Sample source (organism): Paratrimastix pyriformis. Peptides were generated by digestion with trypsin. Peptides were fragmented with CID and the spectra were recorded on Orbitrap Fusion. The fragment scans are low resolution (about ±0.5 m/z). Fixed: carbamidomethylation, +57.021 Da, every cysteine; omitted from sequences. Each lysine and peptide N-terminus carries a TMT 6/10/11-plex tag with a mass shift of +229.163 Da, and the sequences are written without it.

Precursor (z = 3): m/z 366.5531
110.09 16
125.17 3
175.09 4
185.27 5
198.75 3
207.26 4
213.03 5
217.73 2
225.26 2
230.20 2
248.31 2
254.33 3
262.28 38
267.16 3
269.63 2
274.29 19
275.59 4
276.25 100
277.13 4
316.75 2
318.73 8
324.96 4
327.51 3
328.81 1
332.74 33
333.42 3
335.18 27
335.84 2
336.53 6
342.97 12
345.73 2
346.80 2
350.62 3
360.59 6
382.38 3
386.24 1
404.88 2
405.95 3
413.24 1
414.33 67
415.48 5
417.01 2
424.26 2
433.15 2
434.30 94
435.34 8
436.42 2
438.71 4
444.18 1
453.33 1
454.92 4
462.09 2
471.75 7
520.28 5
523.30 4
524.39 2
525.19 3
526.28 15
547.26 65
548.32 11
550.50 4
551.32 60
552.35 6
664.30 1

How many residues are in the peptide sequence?
7 residues long.

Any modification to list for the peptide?
No, nothing to report.

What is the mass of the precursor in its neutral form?
Mass (neutral) 1096.637 Da, computed as (m/z − 1.00728) × 3.

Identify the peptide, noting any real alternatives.
LAHLVCR
How sure: near certain

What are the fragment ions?
y1 = 175.09 | y2 = 335.18 | y3 = 434.30 | y4 = 547.26 | y4^2+ = 274.29 | y5^2+ = 342.97 | b2 = 414.33 | b3 = 551.32 | b3^2+ = 276.25 | b4^2+ = 332.74 | b5^2+ = 382.38 | imm(H) = 110.09 | b2 iso1 = 415.48 | y3 iso1 = 435.34 | y4 iso1 = 548.32 | b3 iso1 = 552.35